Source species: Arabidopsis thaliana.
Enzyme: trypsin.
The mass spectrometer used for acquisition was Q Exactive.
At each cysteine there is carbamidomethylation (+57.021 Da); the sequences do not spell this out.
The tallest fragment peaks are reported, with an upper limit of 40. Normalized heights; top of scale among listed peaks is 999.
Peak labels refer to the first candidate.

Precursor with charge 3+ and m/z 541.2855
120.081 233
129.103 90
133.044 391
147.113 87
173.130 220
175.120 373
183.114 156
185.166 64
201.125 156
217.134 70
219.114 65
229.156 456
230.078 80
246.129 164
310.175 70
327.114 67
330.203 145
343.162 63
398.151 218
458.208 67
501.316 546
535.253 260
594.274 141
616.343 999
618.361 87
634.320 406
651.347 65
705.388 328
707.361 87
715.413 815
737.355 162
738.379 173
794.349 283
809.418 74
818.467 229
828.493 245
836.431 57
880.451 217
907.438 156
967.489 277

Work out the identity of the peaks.
y1 +R 175.12, y4 +NLV 501.32, y5 +D 616.34, y6 +V 715.41, y7 +I 828.49, b4 535.25, b5 +V 634.32, b6 +C 794.35, b7 +I 907.44, y12-H2O++ 738.38, DN internal 230.08, DNL internal 343.16, Imm-C(cam) 133.04

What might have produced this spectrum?
1) KNYEVCIVDNLVR (0.99)